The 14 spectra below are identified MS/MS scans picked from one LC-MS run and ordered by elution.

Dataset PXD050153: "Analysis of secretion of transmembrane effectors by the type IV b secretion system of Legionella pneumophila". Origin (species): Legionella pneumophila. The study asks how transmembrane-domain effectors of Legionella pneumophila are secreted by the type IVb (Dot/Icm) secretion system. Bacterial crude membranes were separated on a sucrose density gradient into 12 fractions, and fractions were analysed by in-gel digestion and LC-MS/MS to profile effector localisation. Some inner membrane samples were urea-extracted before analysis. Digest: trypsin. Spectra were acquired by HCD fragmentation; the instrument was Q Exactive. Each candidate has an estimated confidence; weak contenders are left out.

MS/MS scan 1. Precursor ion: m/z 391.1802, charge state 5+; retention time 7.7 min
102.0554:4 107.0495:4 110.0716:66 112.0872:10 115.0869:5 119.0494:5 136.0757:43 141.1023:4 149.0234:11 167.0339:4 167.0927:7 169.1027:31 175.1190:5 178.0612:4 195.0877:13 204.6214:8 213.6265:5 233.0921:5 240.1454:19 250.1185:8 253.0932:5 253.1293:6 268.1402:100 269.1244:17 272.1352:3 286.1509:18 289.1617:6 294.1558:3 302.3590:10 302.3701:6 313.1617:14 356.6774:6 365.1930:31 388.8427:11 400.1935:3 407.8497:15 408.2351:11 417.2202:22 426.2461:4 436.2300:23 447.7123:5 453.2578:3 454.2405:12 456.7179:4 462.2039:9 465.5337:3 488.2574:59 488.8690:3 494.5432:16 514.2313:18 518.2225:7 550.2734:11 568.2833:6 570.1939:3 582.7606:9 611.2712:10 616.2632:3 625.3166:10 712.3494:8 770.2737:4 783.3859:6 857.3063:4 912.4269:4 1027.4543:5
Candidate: ERPANYGHDEASHAQNR
Posterior probability: 99%
Alternative assignments: -
Annotation:
102.0554  a1
110.0716  imm(H)
112.0872  imm(R-NH3)
136.0757  imm(Y)
167.0927  GH-CO internal
175.1190  y1
195.0877  GH internal
253.0932  HD internal
268.1402  b2-H2O
269.1244  b2-NH3
272.1352  y2-NH3
286.1509  b2
289.1617  y2
313.1617  y5^2
356.6774  y6^2
365.1930  b3-H2O
388.8427  y10^3
400.1935  y3-NH3
407.8497  y11^3
417.2202  y3
426.2461  a4
436.2300  b4-H2O
447.7123  y8-H2O^2
454.2405  b4
456.7179  y8^2
462.2039  y12^3
488.2574  y4
514.2313  y9^2
550.2734  b5-H2O
568.2833  b5
582.7606  y10^2
611.2712  y11^2
625.3166  y5
712.3494  y6
783.3859  y7
912.4269  y8
1027.4543  y9

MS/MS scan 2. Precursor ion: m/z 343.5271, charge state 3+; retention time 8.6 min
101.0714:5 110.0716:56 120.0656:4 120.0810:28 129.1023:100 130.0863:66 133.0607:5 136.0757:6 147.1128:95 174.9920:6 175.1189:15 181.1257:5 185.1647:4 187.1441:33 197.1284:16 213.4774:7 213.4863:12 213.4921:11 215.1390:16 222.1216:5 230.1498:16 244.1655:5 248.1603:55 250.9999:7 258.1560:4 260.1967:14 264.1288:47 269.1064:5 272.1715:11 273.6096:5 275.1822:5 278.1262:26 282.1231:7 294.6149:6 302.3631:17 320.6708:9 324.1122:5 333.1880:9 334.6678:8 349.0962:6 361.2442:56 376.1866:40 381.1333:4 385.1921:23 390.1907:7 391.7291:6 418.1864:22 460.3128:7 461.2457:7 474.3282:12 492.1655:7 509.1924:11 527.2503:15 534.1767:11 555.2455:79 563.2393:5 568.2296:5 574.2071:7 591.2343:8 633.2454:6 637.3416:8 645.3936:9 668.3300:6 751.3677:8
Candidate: RTC[Carbamidomethyl]HITIK
Posterior probability: 99%
Alternative assignments: -
Annotation:
110.0716  imm(H)
129.1023  y1-H2O
130.0863  y1-NH3
147.1128  y1
181.1257  y3^2
187.1441  IT-CO internal
197.1284  IT-H2O internal
215.1390  IT internal
258.1560  b2
260.1967  y2
278.1262  b4^2
334.6678  b5^2
361.2442  y3
376.1866  b6-H2O^2
385.1921  b6^2
390.1907  a3
418.1864  b3
474.3282  y4
527.2503  a4
555.2455  b4
668.3300  b5
751.3677  b6-H2O

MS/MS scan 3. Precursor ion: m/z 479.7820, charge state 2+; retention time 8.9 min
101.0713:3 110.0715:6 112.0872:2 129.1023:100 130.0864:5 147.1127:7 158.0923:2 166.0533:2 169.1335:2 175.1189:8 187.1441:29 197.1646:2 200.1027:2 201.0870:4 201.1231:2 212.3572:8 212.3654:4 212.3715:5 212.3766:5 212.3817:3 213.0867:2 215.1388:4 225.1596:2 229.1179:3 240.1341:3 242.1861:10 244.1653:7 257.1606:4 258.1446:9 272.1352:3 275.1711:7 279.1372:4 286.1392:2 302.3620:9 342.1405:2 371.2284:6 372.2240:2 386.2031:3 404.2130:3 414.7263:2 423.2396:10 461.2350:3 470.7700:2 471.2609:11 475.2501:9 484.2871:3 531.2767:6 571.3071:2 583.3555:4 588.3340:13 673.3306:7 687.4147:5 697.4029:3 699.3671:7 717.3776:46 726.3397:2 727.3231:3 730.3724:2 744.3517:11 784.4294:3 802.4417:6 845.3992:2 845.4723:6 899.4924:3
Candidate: LKELAEQK
Posterior probability: 99%
Alternative assignments: -
Annotation:
101.0713  imm(Q)
129.1023  y1-H2O
130.0864  y1-NH3
147.1127  y1
225.1596  b2-NH3
242.1861  b2
257.1606  y2-H2O
258.1446  y2-NH3
275.1711  y2
371.2284  b3
386.2031  y3-H2O
404.2130  y3
414.7263  y7-NH3^2
423.2396  y7^2
475.2501  y4
571.3071  y5-NH3
588.3340  y5
699.3671  y6-H2O
717.3776  y6
845.4723  y7

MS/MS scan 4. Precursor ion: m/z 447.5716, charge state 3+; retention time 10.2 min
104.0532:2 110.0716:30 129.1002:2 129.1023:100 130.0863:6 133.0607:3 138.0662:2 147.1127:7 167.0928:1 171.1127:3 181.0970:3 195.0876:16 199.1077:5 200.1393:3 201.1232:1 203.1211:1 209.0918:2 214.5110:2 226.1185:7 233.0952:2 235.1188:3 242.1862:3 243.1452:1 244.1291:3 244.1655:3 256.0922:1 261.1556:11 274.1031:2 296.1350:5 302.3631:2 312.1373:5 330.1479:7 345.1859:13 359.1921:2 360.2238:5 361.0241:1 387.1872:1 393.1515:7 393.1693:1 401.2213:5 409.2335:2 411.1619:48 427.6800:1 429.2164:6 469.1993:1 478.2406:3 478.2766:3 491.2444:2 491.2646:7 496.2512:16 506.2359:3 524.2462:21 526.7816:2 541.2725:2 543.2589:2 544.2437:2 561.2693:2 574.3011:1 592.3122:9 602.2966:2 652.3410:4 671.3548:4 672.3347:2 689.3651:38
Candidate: HGTDIKPTMVNK
Posterior probability: 99%
Alternative assignments: -
Annotation:
104.0532  imm(M)
110.0716  imm(H)
129.1023  y1-H2O
130.0863  y1-NH3
147.1127  y1
167.0928  a2
171.1127  PT-CO internal
181.0970  PT-H2O internal
195.0876  b2
199.1077  PT internal
233.0952  TM internal
242.1862  IK internal
243.1452  y2-H2O
244.1291  y2-NH3
256.0922  GTD-H2O internal
261.1556  y2
274.1031  GTD internal
296.1350  b3
312.1373  PTM-H2O internal
330.1479  PTM internal
345.1859  y6^2
360.2238  y3
387.1872  GTDI internal
393.1515  b4-H2O
409.2335  y7^2
411.1619  b4
429.2164  PTMV internal
491.2444  b9^2
491.2646  y4
496.2512  a5
506.2359  b5-H2O
524.2462  b5
543.2589  PTMVN internal
574.3011  y5-H2O
592.3122  y5
652.3410  b6
671.3548  y6-H2O
672.3347  y6-NH3
689.3651  y6

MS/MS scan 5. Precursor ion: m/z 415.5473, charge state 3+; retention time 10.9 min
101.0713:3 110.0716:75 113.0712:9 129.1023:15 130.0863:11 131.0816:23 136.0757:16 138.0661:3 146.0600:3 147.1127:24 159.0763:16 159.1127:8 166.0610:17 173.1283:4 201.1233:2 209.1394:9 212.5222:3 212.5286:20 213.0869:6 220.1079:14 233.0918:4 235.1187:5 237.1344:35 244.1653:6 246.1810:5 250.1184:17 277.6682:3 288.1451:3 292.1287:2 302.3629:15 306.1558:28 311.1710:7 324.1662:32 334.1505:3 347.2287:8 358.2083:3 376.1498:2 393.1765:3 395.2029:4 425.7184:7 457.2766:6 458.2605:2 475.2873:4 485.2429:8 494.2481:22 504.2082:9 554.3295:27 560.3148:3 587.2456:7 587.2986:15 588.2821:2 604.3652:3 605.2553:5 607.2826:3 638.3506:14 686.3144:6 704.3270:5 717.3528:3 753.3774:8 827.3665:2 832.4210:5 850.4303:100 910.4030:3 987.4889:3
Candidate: ASVHPDYQTVK
Posterior probability: 99%
Alternative assignments: -
Annotation:
101.0713  imm(Q)
110.0716  imm(H)
129.1023  y1-H2O
130.0863  y1-NH3
131.0816  a2
136.0757  imm(Y)
147.1127  y1
159.0763  b2
173.1283  TV-CO internal
201.1233  TV internal
209.1394  VH-CO internal
213.0869  PD internal
235.1187  HP internal
237.1344  VH internal
246.1810  y2
292.1287  YQ internal
306.1558  SVH-H2O internal
324.1662  SVH internal
347.2287  y3
376.1498  PDY internal
393.1765  YQT internal
395.2029  b4
425.7184  y7^2
457.2766  y4-H2O
458.2605  y4-NH3
475.2873  y4
485.2429  y8-H2O^2
494.2481  y8^2
504.2082  PDYQ internal
587.2986  y10^2
605.2553  PDYQT internal
607.2826  b6
638.3506  y5
704.3270  PDYQTV internal
753.3774  y6
832.4210  y7-H2O
850.4303  y7
987.4889  y8

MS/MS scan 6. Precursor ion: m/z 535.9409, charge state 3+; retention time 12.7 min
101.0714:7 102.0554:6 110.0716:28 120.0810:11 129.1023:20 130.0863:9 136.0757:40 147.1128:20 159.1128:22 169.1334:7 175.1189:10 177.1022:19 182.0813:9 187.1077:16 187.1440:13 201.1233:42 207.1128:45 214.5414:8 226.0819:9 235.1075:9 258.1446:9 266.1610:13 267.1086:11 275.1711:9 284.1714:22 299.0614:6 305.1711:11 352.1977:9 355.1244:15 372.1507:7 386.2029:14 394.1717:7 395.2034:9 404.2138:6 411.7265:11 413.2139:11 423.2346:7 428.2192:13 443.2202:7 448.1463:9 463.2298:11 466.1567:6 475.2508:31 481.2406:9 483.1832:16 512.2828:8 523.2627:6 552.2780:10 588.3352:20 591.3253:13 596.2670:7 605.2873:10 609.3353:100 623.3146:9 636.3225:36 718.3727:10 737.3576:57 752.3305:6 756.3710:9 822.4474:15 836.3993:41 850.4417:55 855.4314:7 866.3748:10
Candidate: SVVHEAGGLM[Oxidation]PVEHK
Posterior probability: 99%
Alternative assignments: -
Annotation:
102.0554  imm(E)
110.0716  imm(H)
129.1023  y1-H2O
130.0863  y1-NH3
147.1128  y1
159.1128  a2
187.1077  b2
207.1128  y3^2
266.1610  y2-H2O
267.1086  HE internal
284.1714  y2
305.1711  y5^2
395.2034  y3-H2O
413.2139  y3
423.2346  b4
463.2298  PVEH internal
512.2828  y4
552.2780  b5
591.3253  y5-H2O
609.3353  y5
623.3146  b6
737.3576  b8
756.3710  y6
822.4474  a9
850.4417  b9

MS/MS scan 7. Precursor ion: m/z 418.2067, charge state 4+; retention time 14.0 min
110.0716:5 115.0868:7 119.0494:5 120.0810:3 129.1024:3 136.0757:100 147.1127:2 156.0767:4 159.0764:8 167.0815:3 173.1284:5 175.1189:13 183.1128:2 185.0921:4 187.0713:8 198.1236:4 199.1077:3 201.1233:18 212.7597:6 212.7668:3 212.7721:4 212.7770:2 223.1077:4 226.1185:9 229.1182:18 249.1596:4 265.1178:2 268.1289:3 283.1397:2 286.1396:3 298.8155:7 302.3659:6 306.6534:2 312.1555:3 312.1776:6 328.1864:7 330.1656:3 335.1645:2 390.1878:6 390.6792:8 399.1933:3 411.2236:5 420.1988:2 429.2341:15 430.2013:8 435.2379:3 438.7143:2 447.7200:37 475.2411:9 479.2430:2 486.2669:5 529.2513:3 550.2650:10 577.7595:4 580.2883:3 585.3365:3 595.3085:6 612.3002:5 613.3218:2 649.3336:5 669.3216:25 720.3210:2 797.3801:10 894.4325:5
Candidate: VEVTPSYPQGHYHR
Posterior probability: 99%
Alternative assignments: -
Annotation:
110.0716  imm(H)
136.0757  imm(Y)
167.0815  PS-H2O internal
175.1189  y1
185.0921  PS internal
198.1236  PQ-CO internal
199.1077  TP internal
201.1233  a2
226.1185  PQ internal
229.1182  b2
268.1289  TPS-H2O internal
283.1397  PQG internal
286.1396  TPS internal
298.8155  y7^3
306.6534  y4^2
312.1555  EVT-H2O internal
312.1776  y2
328.1864  b3
330.1656  EVT internal
335.1645  y5^2
390.6792  y6-NH3^2
399.1933  y6^2
411.2236  b4-H2O
420.1988  PQGH internal
429.2341  b4
447.7200  y7^2
475.2411  y3
529.2513  y8^2
595.3085  b6-H2O
612.3002  y4
613.3218  b6
669.3216  y5
720.3210  PQGHYH internal
797.3801  y6
894.4325  y7

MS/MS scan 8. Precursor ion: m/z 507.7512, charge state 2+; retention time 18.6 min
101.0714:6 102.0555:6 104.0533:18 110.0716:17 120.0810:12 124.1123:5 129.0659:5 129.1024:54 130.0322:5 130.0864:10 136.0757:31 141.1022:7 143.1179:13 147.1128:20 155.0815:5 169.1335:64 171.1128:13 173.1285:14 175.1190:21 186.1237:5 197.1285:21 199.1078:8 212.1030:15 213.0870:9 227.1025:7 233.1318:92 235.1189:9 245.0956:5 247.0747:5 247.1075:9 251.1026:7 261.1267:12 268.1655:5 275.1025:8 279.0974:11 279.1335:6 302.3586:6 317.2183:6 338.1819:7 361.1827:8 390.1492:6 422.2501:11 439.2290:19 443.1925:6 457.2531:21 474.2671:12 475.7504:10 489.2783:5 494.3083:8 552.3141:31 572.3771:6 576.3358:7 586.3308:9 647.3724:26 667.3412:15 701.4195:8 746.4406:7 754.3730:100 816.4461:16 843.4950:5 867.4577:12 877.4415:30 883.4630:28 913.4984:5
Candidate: M[Oxidation]ISDLTYR
Posterior probability: 99%
Alternative assignments: -
Annotation:
104.0533  imm(M)
136.0757  imm(Y)
175.1190  y1
197.1285  b2-CH4SO
233.1318  a2
261.1267  b2
338.1819  y2
439.2290  y3
475.7504  parent-CH4SO^2
552.3141  y4
667.3412  y5
754.3730  y6
867.4577  y7

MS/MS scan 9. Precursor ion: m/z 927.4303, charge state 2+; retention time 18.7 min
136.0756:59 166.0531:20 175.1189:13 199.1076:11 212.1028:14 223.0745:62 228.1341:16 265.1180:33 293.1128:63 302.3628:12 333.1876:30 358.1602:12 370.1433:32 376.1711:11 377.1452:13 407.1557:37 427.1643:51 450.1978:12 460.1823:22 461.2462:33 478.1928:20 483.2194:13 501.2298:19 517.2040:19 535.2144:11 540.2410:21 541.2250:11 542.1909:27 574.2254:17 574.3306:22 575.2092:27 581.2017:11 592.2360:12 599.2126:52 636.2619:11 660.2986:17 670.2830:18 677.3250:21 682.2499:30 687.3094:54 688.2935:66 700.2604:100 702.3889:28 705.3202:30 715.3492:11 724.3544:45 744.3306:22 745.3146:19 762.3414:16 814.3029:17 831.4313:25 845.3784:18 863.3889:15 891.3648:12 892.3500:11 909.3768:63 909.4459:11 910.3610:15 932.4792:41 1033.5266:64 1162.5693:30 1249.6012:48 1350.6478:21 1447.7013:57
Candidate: YENPTSETTEQIQSAR
Posterior probability: 99%
Alternative assignments: -
Annotation:
136.0756  imm(Y)
175.1189  y1
265.1180  a2
293.1128  b2
333.1876  y3
407.1557  b3
461.2462  y4
574.3306  y5
702.3889  y6
715.3492  y13-H2O^2
724.3544  y13^2
831.4313  y7
932.4792  y8
1033.5266  y9
1162.5693  y10
1249.6012  y11
1350.6478  y12
1447.7013  y13

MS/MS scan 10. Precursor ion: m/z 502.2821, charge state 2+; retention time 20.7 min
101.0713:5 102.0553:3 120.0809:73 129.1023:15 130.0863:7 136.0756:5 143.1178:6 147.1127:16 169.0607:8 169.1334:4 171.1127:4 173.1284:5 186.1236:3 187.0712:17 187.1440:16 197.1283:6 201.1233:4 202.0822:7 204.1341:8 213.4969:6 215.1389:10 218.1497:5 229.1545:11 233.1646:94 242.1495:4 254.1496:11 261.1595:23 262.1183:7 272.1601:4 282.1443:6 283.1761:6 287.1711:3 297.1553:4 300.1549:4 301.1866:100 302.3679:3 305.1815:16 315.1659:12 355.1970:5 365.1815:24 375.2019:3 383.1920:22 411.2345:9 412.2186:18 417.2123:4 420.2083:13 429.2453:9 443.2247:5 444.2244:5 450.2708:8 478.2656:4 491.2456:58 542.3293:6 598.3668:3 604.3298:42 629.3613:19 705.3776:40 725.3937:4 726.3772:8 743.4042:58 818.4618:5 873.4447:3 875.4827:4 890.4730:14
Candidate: LFNSIQPGK
Posterior probability: 99%
Alternative assignments: -
Annotation:
101.0713  imm(Q)
120.0809  imm(F)
129.1023  y1-H2O
130.0863  y1-NH3
147.1127  y1
173.1284  SI-CO internal
186.1236  y2-H2O
201.1233  SI internal
202.0822  NS internal
204.1341  y2
233.1646  a2
242.1495  IQ internal
261.1595  b2
262.1183  FN internal
283.1761  y3-H2O
297.1553  NSI-H2O internal
301.1866  y3
315.1659  NSI internal
375.2019  b3
411.2345  y4-H2O
412.2186  y4-NH3
429.2453  y4
443.2247  NSIQ internal
444.2244  b4-H2O
542.3293  y5
629.3613  y6
725.3937  y7-H2O
726.3772  y7-NH3
743.4042  y7
873.4447  y8-NH3
890.4730  y8

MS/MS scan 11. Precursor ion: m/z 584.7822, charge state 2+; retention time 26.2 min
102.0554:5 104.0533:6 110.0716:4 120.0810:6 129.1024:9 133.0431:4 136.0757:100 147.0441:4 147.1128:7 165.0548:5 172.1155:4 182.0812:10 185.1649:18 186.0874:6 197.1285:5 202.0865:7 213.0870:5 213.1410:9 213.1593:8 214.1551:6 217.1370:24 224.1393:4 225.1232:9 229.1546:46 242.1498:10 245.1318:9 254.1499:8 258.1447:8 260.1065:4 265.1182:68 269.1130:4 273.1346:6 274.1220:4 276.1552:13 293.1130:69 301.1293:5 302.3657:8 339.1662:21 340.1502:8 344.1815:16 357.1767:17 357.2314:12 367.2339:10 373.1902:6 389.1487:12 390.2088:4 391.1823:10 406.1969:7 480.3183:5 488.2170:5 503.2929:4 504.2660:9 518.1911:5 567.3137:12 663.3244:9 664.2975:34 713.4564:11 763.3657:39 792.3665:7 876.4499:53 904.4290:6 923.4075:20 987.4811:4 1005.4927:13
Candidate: YEIVC[Carbamidomethyl]LDEK
Posterior probability: 99%
Alternative assignments: -
Annotation:
102.0554  imm(E)
129.1024  y1-H2O
133.0431  imm(C(cam))
136.0757  imm(Y)
147.1128  y1
185.1649  IV-CO internal
213.1593  IV internal
258.1447  y2-H2O
260.1065  VC[Carbamidomethyl] internal
265.1182  a2
274.1220  C[Carbamidomethyl]L internal
276.1552  y2
293.1130  b2
373.1902  IVC[Carbamidomethyl] internal
389.1487  C[Carbamidomethyl]LD internal
391.1823  y3
406.1969  b3
488.2170  VC[Carbamidomethyl]LD internal
504.2660  y4
518.1911  C[Carbamidomethyl]LDE internal
664.2975  y5
763.3657  y6
876.4499  y7
987.4811  y8-H2O
1005.4927  y8

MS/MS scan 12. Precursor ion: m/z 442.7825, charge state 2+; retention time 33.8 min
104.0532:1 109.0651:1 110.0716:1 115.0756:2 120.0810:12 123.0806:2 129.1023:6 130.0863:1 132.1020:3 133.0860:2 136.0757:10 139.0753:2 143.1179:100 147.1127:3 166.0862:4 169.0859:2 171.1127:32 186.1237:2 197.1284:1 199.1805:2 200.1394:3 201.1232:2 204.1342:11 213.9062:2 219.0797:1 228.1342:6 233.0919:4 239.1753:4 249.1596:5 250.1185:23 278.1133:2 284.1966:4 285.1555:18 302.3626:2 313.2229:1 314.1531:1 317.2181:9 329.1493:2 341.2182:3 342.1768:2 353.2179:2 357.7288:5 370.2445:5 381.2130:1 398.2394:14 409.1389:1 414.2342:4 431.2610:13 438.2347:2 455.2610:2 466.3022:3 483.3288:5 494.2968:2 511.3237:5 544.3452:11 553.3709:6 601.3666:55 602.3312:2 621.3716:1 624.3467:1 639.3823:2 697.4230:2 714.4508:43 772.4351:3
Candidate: GILGINIGK
Posterior probability: 99%
Alternative assignments: -
Annotation:
129.1023  y1-H2O
130.0863  y1-NH3
143.1179  a2
147.1127  y1
171.1127  b2
186.1237  y2-H2O
200.1394  IN-CO internal
204.1342  y2
228.1342  IN internal
284.1966  b3
285.1555  GIN internal
313.2229  a4
317.2181  y3
341.2182  b4
357.7288  y7^2
398.2394  LGIN internal
414.2342  y4-NH3
431.2610  y4
544.3452  y5
601.3666  y6
697.4230  y7-NH3
714.4508  y7

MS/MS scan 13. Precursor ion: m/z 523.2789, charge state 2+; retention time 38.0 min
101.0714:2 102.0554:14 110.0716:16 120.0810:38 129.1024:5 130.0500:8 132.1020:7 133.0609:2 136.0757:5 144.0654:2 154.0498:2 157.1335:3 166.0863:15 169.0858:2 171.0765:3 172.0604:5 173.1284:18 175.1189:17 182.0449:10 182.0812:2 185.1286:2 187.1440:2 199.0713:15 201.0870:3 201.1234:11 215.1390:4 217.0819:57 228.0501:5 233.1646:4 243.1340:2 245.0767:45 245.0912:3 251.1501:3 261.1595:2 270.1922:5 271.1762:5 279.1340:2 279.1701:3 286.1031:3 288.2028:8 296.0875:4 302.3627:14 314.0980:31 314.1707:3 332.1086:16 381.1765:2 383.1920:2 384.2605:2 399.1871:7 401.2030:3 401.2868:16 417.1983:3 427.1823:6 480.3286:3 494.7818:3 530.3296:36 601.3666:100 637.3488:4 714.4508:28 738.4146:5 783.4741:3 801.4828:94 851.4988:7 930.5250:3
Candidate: DESLAEILR
Posterior probability: 99%
Alternative assignments: -
Annotation:
102.0554  imm(E)
157.1335  LA-CO internal
173.1284  SL-CO internal
175.1189  y1
185.1286  LA internal
201.0870  AE internal
201.1234  SL internal
215.1390  EI-CO internal
217.0819  a2
243.1340  EI internal
245.0767  b2
270.1922  y2-H2O
271.1762  y2-NH3
288.2028  y2
314.0980  b3-H2O
314.1707  LAE internal
332.1086  b3
384.2605  y3-NH3
401.2030  ESLA internal
401.2868  y3
427.1823  b4-H2O
530.3296  y4
601.3666  y5
714.4508  y6
783.4741  y7-H2O
801.4828  y7
930.5250  y8

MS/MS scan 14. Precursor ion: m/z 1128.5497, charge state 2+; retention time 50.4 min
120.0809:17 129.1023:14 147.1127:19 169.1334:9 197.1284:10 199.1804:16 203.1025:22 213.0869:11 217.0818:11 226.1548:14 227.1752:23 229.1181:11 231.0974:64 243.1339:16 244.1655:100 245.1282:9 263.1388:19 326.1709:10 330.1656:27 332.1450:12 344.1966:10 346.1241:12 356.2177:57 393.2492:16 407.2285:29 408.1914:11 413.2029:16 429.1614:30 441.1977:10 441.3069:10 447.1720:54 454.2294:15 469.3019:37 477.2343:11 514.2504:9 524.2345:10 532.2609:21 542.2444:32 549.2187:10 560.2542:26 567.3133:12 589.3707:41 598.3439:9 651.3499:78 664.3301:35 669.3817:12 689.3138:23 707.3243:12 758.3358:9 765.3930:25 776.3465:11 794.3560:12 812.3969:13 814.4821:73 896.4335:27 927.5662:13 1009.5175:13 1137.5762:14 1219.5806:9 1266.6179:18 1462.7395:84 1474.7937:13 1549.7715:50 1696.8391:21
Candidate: TETDLFSPVEQIMNPFYPK
Posterior probability: 99%
Alternative assignments: -
Annotation:
120.0809  imm(F)
129.1023  y1-H2O
147.1127  y1
169.1334  PV-CO internal
197.1284  PV internal
203.1025  a2
213.0869  b2-H2O
217.0818  TD internal
226.1548  y2-H2O
229.1181  DL internal
231.0974  b2
244.1655  y2
245.1282  PF internal
326.1709  PVE internal
330.1656  TDL internal
332.1450  b3
346.1241  ETD internal
407.2285  y3
408.1914  PFY internal
413.2029  SPVE internal
429.1614  b4-H2O
447.1720  b4
454.2294  PVEQ internal
477.2343  TDLF internal
532.2609  a5
542.2444  b5-H2O
560.2542  b5
567.3133  PVEQI internal
651.3499  y5
689.3138  b6-H2O
707.3243  b6
765.3930  y6
776.3465  b7-H2O
794.3560  b7
896.4335  y7
1009.5175  y8
1137.5762  y9
1266.6179  y10
1462.7395  y12
1549.7715  y13
1696.8391  y14
Further peaks fit a co-eluting peptide: IIELIEAGDFDLLPQPVFVK (2+), giving b2 227.1752, b3 356.2177, y3 393.2492, b4 469.3019, y5 589.3707, y7 814.4821, y8 927.5662, y13 1474.7937